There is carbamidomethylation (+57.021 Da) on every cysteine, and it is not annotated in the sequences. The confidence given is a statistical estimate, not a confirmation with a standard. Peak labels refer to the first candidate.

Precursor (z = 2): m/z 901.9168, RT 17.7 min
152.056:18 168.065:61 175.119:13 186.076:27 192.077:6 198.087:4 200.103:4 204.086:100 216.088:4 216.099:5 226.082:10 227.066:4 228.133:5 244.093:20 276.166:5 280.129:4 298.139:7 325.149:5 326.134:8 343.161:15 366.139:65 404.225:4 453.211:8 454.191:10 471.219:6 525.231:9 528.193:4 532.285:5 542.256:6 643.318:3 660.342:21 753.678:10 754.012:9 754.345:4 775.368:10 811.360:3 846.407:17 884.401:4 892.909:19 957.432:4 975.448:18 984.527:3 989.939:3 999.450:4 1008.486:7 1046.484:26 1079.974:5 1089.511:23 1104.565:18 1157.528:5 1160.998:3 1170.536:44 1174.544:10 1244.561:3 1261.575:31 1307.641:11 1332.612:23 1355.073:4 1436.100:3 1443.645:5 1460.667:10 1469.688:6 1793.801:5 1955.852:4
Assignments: 175.119: y1 +R, 276.166: y2 +T, 404.225: y3 +Q, 532.285: y4 +Q, 660.342: y5 +Q, 775.368: y6 +D, 846.407: y7 +A, 975.448: y8 +E, 1046.484: y9 +A, 1174.544: y10 +Q, 1261.575: y11 +S, 1332.612: y12 +A, 1460.667: y13 +Q, 244.093: b2 +QD, 343.161: b3 +V, 471.219: b4 +Q, 542.256: b5 +A, 957.432: b9, 643.318: y5-NH3, 1157.528: y10-NH3, 1443.645: y13-NH3, 226.082: b2-H2O, 227.066: b2-NH3, 325.149: b3-H2O, 326.134: b3-NH3, 453.211: b4-H2O, 454.191: b4-NH3, 525.231: b5-NH3, 811.360: b8-NH3, 216.099: a2, 892.909: p-H2O++, 200.103: QA internal, 228.133: VQ internal
Matches:
#1 QDVQASQAEADQQQTR | 99%
Monoisotopic mass: 1801.8191 Da
Error: -0.0 ppm
Bond coverage: 14 of 15
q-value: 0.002
Residues the ladder does not order: Q1-D2

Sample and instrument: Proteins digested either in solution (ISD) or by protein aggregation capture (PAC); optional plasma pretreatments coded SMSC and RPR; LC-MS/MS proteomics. Digestion: trypsin. Precursor fragmentation: HCD.